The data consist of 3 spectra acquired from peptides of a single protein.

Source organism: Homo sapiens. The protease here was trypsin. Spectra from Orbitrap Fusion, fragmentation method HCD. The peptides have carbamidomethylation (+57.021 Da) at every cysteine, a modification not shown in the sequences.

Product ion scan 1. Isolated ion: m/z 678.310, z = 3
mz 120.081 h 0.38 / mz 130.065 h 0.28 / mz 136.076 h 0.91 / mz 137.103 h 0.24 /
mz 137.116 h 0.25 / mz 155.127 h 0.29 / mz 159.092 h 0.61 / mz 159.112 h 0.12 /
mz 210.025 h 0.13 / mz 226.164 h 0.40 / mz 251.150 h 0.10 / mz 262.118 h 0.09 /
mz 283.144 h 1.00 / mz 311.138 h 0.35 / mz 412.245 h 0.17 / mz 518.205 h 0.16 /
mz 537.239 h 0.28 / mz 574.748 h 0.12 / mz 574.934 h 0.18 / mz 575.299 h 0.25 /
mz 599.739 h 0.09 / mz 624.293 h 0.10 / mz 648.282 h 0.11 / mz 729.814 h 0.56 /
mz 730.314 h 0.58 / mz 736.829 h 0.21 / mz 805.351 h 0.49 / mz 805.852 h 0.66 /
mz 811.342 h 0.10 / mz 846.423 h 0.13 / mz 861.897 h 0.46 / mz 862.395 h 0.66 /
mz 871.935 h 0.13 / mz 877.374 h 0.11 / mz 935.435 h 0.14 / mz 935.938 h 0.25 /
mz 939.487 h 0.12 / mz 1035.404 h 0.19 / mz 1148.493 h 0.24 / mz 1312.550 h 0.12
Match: YFLHDDR(+10.01)DDGVDYWAK(+8.01) - 99%
Matched peaks: 283.144 is a2, 136.076 is imm Y, 805.852 is y13^2 iso1, 862.395 is y14^2 iso1, 159.092 is imm W, 730.314 is b12^2 iso1, 729.814 is b12^2, 805.351 is y13^2, 861.897 is y14^2, 226.164 is y2, 120.081 is imm F, 311.138 is b2, 155.127 is y1, 537.239 is y13^3, 137.116 is y1-H2O, 935.938 is y15^2 iso1, 575.299 is y4, 736.829 is y12^2, 574.934 is y14^3, 412.245 is y3, 935.435 is y15^2, 846.423 is y7, 251.150 is int. LH, 811.342 is b13^2

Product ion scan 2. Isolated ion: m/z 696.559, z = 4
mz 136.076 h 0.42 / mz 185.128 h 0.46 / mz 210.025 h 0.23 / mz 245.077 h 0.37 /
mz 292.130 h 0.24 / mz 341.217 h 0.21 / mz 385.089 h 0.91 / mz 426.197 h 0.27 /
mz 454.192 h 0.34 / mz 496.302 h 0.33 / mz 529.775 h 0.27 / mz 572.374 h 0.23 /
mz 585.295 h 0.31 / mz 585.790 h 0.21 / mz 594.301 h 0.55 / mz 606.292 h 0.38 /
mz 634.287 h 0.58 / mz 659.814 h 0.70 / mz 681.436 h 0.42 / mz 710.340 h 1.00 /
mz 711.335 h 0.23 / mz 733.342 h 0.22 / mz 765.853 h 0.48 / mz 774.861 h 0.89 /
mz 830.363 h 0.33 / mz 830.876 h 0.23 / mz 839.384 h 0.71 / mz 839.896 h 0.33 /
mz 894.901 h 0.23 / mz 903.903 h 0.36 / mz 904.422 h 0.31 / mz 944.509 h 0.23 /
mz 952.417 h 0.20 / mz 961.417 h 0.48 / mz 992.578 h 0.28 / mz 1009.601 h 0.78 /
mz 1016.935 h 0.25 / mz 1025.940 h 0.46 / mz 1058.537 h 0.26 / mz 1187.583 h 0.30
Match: YQGDGIVEDEEETMENNEEK(+8.01)K(+8.01)DR(+10.01) - 99%
Matched peaks: 710.340 is y11^2, 774.861 is y12^2, 839.384 is y13^2, 659.814 is y10^2, 634.287 is b6, 594.301 is y9^2, 961.417 is y15^2, 765.853 is y12-H2O^2, 185.128 is y1, 1025.940 is y16^2, 136.076 is imm Y, 606.292 is a6, 245.077 is int. ED, 903.903 is y14^2, 830.363 is y13-H2O^2, 585.295 is y9-H2O^2, 1187.583 is y9, 529.775 is y8^2, 1058.537 is y8, 1016.935 is y16-H2O^2, 292.130 is b2, 830.876 is y13-NH3^2, 572.374 is y4, 894.901 is y14-H2O^2, 944.509 is y7, 733.342 is b7, 585.790 is y9-NH3^2, 952.417 is y15-H2O^2

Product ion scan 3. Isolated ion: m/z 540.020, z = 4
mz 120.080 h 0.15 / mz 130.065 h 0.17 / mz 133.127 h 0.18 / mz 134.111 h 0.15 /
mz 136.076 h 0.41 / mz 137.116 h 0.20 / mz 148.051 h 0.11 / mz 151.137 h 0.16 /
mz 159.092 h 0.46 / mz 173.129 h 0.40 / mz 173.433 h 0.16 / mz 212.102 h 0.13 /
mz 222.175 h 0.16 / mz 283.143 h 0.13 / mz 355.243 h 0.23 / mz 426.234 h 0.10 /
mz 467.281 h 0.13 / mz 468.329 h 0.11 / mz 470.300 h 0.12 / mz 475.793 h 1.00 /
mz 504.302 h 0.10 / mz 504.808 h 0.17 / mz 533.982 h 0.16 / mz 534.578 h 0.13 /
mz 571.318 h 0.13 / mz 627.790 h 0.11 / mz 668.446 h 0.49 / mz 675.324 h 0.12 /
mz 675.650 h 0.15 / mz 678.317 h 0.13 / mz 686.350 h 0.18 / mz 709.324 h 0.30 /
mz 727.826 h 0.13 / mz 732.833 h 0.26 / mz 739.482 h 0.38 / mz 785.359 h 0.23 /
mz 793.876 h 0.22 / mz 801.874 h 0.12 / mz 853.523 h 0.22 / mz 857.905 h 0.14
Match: K(+4.03)YFLHDDR(+6.02)DDGVDYWAK(+4.03) - 99%
Matched peaks: 159.092 is imm W, 136.076 is imm Y, 732.833 is y12^2, 785.359 is b13-NH3^2, 793.876 is b13^2, 133.127 is y1-H2O, 686.350 is y5, 222.175 is y2, 151.137 is y1, 675.650 is y16^3, 134.111 is y1-NH3, 120.080 is imm F, 857.905 is y14^2, 534.578 is y13^3, 571.318 is y4, 678.317 is b11-NH3^2, 675.324 is y11^2, 426.234 is b3-NH3

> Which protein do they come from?
Bcl-2-associated transcription factor 1 (BCLAF1, Q9NYF8).

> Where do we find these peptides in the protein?
KYFLHDDRDDGVDYWAK (845-861), YFLHDDRDDGVDYWAK (846-861), YQGDGIVEDEEETMENNEEKKDR (892-914).

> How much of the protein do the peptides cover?
40 of 920 residues, which is 4%.